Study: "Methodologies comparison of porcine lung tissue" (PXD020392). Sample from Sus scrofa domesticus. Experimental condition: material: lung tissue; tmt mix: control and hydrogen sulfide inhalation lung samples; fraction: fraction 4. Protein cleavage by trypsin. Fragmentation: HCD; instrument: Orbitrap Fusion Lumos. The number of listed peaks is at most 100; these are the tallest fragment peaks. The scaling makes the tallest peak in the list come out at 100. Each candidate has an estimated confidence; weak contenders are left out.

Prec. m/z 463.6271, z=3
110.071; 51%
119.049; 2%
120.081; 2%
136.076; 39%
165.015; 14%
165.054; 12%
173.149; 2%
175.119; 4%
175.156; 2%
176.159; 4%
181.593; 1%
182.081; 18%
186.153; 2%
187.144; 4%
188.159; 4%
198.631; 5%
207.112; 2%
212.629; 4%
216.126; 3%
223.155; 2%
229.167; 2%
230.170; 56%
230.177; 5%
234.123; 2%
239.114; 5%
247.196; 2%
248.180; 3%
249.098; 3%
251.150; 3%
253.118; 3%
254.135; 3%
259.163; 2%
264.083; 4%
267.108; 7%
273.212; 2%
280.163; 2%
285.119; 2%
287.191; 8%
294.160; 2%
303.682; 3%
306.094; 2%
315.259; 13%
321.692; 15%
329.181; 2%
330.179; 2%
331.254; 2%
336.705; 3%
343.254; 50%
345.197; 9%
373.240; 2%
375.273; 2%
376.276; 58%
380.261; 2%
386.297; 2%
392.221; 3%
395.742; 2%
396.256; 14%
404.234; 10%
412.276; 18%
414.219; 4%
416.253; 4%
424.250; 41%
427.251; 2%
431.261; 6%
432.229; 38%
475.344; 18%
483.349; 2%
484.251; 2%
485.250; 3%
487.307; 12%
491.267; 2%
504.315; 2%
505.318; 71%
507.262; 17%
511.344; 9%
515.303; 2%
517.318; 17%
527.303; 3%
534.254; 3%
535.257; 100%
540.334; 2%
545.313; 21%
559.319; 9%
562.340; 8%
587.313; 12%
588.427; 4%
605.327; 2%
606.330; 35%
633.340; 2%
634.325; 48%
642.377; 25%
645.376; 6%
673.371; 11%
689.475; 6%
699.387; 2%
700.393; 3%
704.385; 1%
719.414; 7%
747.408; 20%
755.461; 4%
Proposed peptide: [TMT6plex]-GHYITIVK[TMT6plex]
Confidence: 99%
Runners-up: none close
Modified residues: a TMT 6/10/11-plex tag on the N-terminus and a TMT 6/10/11-plex tag on K8; Formula: C60[13C]8H111N13[15N]2O15; Explained intensity: 30%; Cleavages seen: 7 of 7; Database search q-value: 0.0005
Ions assigned: y1 376.276, y2 475.344, y3 588.427, y4 689.475, b1 287.191, b2 424.250, b2 2+ 212.629, b3 587.313, b3 2+ 294.160, b4 700.393, b5-H2O 2+ 392.221, a2 396.256, a3 559.319, Imm-H 110.071, Imm-Y 136.076, whole tag 230.170